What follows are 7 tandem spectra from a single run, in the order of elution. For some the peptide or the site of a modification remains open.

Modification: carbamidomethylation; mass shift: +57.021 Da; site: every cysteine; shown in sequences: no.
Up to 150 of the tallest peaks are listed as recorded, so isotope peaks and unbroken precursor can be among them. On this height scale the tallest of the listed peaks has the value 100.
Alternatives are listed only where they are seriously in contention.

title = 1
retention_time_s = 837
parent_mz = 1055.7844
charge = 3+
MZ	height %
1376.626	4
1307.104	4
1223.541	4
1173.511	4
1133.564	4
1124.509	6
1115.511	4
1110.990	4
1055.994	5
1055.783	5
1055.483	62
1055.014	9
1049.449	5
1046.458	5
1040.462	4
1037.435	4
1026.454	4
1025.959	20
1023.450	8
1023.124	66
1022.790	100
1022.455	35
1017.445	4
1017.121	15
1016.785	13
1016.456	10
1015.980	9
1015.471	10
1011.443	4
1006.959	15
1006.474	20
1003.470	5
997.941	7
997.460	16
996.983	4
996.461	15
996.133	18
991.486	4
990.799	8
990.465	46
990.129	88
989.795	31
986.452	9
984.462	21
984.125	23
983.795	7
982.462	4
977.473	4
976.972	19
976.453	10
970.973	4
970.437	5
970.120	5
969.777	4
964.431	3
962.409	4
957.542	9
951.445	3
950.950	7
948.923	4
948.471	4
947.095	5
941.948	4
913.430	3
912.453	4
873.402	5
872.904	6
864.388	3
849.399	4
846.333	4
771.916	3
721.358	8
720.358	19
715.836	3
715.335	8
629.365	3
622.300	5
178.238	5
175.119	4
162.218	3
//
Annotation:
175.119 y1 +R
720.358 y6
849.399 y7 +E
986.452 y8 +H
1115.511 y9 +E
622.300 y10++ +K
715.335 y12++ +GE
872.904 y15++ +SVE
950.950 y17++ +GV
1015.471 y18++ +E
864.388 y15-NH3++
913.430 y16-H2O++
941.948 y17-H2O++
1006.474 y18-H2O++
1006.959 y18-NH3++
1040.462 b19-H3PO4++
1173.511 b21-H3PO4++
1022.455 prec-H3PO4+++
1049.449 prec-NH3+++
715.836 y12++ isotope
721.358 y6 isotope
873.402 y15++ isotope
951.445 y17++ isotope
1015.980 y18++ isotope
1022.790 prec-H3PO4+++ isotope
1023.124 prec-H3PO4+++ 2nd isotope
1023.450 prec-H3PO4+++ 3rd isotope
Potential peptides:
1. S[+79.9663]ASQERS[+79.9663]LDEGVSVEGEKEHEPHSSHR as its M+2 isotope, possible, 40%
2. S[+79.9663]AS[+79.9663]QERSLDEGVSVEGEKEHEPHSSHR as its M+2 isotope, unlikely, 30%
3. SAS[+79.9663]QERS[+79.9663]LDEGVSVEGEKEHEPHSSHR as its M+2 isotope, unlikely, 15%
4. something else, unlikely, 15%
Same sequence; the site is what is uncertain.
Precursor neutral mass: 3164.331 Da (M+2 peak)

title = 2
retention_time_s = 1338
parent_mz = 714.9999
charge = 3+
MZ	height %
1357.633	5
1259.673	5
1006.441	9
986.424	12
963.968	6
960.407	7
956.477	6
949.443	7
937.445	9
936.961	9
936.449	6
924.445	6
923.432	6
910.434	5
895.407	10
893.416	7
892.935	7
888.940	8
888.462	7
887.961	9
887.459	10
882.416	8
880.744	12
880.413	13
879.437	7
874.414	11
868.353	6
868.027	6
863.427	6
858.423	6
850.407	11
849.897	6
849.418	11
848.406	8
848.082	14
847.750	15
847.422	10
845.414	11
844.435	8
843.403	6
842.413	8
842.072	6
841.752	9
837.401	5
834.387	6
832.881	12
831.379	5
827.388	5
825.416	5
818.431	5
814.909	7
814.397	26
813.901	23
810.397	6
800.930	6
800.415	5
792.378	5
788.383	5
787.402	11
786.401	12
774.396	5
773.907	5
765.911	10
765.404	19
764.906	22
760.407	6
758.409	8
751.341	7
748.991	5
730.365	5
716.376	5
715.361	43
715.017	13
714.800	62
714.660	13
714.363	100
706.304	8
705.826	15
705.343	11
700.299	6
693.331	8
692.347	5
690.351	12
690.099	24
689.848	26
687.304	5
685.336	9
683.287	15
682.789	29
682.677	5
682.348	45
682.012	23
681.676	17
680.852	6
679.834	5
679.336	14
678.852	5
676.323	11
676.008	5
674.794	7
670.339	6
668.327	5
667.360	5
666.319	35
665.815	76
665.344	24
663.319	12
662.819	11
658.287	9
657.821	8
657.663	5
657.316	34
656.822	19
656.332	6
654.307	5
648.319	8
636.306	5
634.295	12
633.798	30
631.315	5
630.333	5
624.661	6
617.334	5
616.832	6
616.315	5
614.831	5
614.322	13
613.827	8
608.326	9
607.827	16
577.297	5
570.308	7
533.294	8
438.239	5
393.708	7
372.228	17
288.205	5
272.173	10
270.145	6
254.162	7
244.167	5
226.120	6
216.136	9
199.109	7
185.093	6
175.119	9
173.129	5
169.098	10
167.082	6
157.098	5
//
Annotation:
533.294 y5
700.299 y6 +S[+79.9663]
960.407 y8 +PY
1357.633 y12
679.336 y12++
813.901 y15++ +PAT
849.418 y16++ +A
892.935 y17++ +S
936.449 y18++ +S
216.136 y2-H2O
1259.673 y12-H3PO4
630.333 y12-H3PO4++
680.852 y13-H3PO4++
764.906 y15-H3PO4++
800.415 y16-H3PO4++
887.459 y18-H3PO4++
631.315 b14-NH3++
895.407 b18-NH3++
681.676 prec-H3PO4+++
679.834 y12++ isotope
682.012 prec-H3PO4+++ isotope
682.348 prec-H3PO4+++ 2nd isotope
682.677 prec-H3PO4+++ 3rd isotope
765.404 y15-H3PO4++ isotope
765.911 y15-H3PO4++ 2nd isotope
814.397 y15++ isotope
887.961 y18-H3PO4++ isotope
888.462 y18-H3PO4++ 2nd isotope
Potential peptides:
1. DGPSSAPATPTKAPYS[+79.9663]PTTSK as its M+2 isotope, likely, 75%
2. DGPSSAPATPTKAPYSPTTS[+79.9663]K as its M+2 isotope, unlikely, 10%
3. something else, unlikely, 15%
Same sequence; the site is what is uncertain.
Precursor neutral mass: 2141.978 Da (M+2 peak)

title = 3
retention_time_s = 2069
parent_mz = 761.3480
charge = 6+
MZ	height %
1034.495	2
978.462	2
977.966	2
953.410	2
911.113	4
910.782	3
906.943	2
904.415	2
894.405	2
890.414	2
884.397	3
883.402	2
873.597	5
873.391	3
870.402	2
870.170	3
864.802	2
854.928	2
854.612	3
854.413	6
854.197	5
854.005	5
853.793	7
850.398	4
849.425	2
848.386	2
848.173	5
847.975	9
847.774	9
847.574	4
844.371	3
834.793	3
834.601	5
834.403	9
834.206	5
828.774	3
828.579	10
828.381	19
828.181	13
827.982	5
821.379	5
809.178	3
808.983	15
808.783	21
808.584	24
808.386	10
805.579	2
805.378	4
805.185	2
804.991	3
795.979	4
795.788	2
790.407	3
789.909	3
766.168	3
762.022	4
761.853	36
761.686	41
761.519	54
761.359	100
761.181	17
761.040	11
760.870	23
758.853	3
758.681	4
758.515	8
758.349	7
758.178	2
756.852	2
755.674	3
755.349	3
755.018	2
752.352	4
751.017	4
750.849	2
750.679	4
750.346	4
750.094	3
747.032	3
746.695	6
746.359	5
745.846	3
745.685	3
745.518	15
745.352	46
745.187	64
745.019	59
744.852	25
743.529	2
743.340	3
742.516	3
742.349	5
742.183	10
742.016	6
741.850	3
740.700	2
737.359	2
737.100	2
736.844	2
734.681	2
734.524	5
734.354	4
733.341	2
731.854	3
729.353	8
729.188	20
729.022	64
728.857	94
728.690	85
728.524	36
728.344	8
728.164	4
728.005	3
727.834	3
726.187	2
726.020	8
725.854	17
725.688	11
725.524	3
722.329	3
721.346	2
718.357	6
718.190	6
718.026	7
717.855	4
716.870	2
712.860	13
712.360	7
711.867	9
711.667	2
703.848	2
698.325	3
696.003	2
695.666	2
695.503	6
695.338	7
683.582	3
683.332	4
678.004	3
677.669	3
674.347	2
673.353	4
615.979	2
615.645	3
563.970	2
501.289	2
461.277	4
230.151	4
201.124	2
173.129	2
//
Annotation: no ion series assigned
Potential peptides: not identified
Precursor neutral mass: 4562.044 Da

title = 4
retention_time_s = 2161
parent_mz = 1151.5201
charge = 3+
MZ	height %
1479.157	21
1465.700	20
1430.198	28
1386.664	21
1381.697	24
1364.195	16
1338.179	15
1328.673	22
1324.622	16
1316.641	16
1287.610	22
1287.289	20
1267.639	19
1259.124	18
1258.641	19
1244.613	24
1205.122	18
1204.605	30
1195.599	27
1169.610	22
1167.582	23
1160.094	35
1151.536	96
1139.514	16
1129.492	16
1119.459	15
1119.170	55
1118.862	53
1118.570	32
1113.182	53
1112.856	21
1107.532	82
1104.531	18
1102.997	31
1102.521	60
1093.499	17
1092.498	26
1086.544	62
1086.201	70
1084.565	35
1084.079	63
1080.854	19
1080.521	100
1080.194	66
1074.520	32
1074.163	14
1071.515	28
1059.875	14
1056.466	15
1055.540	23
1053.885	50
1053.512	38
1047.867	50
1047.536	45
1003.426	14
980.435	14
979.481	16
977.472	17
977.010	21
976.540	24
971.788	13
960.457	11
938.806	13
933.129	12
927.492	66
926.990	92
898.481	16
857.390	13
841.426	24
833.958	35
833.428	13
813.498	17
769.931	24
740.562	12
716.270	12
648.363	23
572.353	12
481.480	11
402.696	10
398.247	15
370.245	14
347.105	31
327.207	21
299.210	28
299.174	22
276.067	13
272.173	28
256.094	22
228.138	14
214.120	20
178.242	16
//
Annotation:
272.173 y2 +PR
572.353 y5 +ATK
813.498 y7 +QL
648.363 y12++
769.931 y14++ +SR
833.958 y15++ +Q
898.481 y16++ +E
926.990 y17++ +G
976.540 y18++ +V
1084.079 y21++ +GGT
1167.582 y22++ +S[+79.9663]
214.120 b3 +VGG
327.207 b4 +L
398.247 b5 +A
1118.570 y22-H3PO4++
1244.613 y24-H3PO4++
1316.641 y26-H3PO4++
1479.157 y29-H3PO4++
299.210 a4
370.245 a5
1118.862 prec-H3PO4+++
228.138 internal GGL
299.174 internal GGLA
927.492 y17++ isotope
Potential peptides:
1. VGGLAS[+79.9663]GTGSAT[+79.9663]S[+79.9663]GGTVGEQSRPGAQEQLATKPR, unlikely, 30%
2. VGGLASGT[+79.9663]GSAT[+79.9663]S[+79.9663]GGTVGEQSRPGAQEQLATKPR, unlikely, 15%
3. VGGLAS[+79.9663]GTGS[+79.9663]ATS[+79.9663]GGTVGEQSRPGAQEQLATKPR, unlikely, 15%
4. VGGLASGT[+79.9663]GS[+79.9663]ATS[+79.9663]GGTVGEQSRPGAQEQLATKPR, unlikely, 10%
5. something else, unlikely, 30%
Same sequence; the site is what is uncertain.
Precursor neutral mass: 3451.538 Da

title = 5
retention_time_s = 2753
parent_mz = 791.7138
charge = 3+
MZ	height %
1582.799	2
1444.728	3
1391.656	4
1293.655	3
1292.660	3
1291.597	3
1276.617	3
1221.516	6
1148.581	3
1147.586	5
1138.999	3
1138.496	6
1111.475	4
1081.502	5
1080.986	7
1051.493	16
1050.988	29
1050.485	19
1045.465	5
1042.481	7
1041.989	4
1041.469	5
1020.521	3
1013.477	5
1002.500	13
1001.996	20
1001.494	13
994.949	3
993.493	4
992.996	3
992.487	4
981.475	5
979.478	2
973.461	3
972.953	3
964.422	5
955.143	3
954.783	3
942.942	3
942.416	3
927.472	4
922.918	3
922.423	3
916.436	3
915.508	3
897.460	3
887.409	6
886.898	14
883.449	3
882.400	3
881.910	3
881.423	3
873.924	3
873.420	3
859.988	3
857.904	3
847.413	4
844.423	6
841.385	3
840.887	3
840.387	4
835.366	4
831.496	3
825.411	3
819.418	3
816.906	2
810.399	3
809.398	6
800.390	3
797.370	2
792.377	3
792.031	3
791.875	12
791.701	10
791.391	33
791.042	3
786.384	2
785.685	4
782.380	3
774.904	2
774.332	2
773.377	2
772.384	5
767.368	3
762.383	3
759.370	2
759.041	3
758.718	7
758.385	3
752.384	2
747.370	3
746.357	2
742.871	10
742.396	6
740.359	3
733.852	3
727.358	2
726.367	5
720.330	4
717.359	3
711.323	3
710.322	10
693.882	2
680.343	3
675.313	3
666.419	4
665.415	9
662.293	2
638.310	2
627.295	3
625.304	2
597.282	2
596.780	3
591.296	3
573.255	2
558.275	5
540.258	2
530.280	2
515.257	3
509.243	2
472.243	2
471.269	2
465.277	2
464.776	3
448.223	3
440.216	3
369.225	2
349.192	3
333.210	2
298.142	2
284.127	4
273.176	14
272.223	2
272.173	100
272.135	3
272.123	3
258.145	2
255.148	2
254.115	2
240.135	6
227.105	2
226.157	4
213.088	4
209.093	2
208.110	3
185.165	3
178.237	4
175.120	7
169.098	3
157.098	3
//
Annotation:
175.120 y1 +R
272.173 y2 +P
844.423 y8
981.475 y9 +H
258.145 b3 +GSI
558.275 b5 +YH
1291.597 b12
1050.485 b20++
255.148 y2-NH3
240.135 b3-H2O
540.258 b5-H2O
627.295 b6-H3PO4
726.367 b7-H3PO4
1292.660 b13-H3PO4
1001.494 b20-H3PO4++
1041.469 b20-H2O++
530.280 a5
758.385 prec-H3PO4+++
791.042 prec+++
284.127 internal EGP
273.176 y2 isotope
758.718 prec-H3PO4+++ isotope
1001.996 b20-H3PO4++ isotope
1002.500 b20-H3PO4++ 2nd isotope
1050.988 b20++ isotope
1051.493 b20++ 2nd isotope
1293.655 b13-H3PO4 isotope
Potential peptides:
1. GSIYHS[+79.9663]VEGPLAVHGEGITDPR as its M+2 isotope, probable, 90%
Modified residues: phosphorylation on S6; Monoisotopic mass: 2370.1005 Da; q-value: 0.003; Precursor neutral mass: 2372.120 Da (M+2 peak)

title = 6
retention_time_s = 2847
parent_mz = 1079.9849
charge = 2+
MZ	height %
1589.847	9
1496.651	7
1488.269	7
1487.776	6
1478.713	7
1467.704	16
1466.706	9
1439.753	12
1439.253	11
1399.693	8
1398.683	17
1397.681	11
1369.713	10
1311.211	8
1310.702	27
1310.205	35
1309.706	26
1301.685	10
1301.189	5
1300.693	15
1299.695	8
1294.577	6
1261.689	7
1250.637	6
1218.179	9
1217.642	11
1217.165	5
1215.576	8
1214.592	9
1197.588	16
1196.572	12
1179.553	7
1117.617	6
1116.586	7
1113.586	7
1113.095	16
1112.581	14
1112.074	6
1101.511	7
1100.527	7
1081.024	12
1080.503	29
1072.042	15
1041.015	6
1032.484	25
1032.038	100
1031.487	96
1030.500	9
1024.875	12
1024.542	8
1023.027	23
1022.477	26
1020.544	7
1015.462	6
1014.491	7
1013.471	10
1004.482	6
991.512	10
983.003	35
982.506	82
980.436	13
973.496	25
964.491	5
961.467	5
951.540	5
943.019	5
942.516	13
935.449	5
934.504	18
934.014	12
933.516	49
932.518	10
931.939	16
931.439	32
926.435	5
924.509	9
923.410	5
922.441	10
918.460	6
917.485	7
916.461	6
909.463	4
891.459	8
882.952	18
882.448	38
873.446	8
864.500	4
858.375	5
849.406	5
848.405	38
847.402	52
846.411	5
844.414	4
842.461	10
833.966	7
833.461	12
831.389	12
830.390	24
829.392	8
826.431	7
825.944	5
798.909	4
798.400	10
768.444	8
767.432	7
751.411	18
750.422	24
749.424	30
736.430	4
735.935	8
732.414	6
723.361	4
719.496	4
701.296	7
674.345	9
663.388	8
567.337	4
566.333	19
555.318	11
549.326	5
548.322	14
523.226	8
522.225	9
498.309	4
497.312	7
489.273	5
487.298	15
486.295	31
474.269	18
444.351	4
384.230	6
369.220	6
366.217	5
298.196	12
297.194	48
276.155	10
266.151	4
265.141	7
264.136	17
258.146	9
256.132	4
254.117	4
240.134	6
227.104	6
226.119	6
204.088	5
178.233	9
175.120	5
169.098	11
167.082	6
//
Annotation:
276.155 y2 +EK
486.295 y4 +PI
847.402 y7 +PPS[+79.9663]
1031.487 y9 +PS
369.220 b4
497.312 b5 +K
258.146 y2-H2O
555.318 y5-H3PO4
749.424 y7-H3PO4
829.392 y7-H2O
933.516 y9-H3PO4
1013.471 y9-H2O
1020.544 y10-H3PO4
1397.681 y13-H3PO4
566.333 b6-H3PO4
663.388 b7-H3PO4
830.390 b8-H3PO4
1030.500 b10-H3PO4
1214.592 b12-H3PO4
256.132 internal SPA
297.194 internal PAK
701.296 internal PPS[+79.9663]PIE
298.196 internal PAK isotope
487.298 y4 isotope
567.337 b6-H3PO4 isotope
750.422 y7-H3PO4 isotope
831.389 b8-H3PO4 isotope
848.405 y7 isotope
849.406 y7 2nd isotope
1032.484 y9 isotope
1398.683 y13-H3PO4 isotope
1399.693 y13-H3PO4 2nd isotope
Potential peptides:
1. LSPAKS[+79.9663]PS[+79.9663]LSPSPPS[+79.9663]PIEK, possible, 55%
2. LSPAKS[+79.9663]PSLS[+79.9663]PSPPS[+79.9663]PIEK, possible, 40%
Same sequence; the site is what is uncertain.
Precursor neutral mass: 2157.955 Da

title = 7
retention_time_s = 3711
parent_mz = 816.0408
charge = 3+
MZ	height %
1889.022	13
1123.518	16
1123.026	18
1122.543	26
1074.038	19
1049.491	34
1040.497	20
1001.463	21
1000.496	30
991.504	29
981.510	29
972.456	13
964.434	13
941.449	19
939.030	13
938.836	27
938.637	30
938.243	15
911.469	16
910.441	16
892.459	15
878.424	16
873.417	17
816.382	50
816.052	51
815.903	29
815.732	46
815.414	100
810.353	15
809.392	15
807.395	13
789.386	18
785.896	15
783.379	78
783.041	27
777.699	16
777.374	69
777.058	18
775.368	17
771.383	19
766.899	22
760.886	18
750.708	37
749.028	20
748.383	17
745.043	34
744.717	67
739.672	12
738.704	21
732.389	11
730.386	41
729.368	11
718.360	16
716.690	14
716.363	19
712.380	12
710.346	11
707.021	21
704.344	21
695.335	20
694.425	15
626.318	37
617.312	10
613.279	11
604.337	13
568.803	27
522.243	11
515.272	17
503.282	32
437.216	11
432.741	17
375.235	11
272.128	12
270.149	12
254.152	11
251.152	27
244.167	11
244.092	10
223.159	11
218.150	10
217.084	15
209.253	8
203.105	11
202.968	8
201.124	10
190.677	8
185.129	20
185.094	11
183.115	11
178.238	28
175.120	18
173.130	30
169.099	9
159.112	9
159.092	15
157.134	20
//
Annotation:
175.120 y1 +R
375.235 y3 +SL
604.337 y6 +GTA
941.449 y9 +LGS[+79.9663]
251.152 b2 +IH
892.459 b7
503.282 b8++ +L
568.803 b9++ +M
626.318 b10++ +N[+0.9840]
730.386 y8-H3PO4
1049.491 y19-H3PO4++
617.312 b10-H2O++
704.344 b12-H3PO4++
760.886 b13-H3PO4++
789.386 b14-H3PO4++
223.159 a2
783.379 prec-H3PO4+++
810.353 prec-NH3+++
Potential peptides:
1. IHDLREQLMN[+0.9840]S[+79.9663]SLGS[+79.9663]GTASLR, likely, 80%
2. something else, unlikely, 20%
Precursor neutral mass: 2445.101 Da

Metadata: Taxonomy: Mus musculus. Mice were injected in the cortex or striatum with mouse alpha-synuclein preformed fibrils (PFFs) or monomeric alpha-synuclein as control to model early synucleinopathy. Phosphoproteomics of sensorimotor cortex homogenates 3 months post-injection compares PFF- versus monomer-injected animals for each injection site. Conditions of this sample: strain: C57; material: sensorimotor cortex homogenate; treatment: alpha-synuclein preformed fibrils; time: 3 months post-injection; extract: phosphopeptide enrichment (PolyMAC). The proteins underwent trypsin digestion. Instrument: Orbitrap Fusion Lumos; fragmentation: HCD.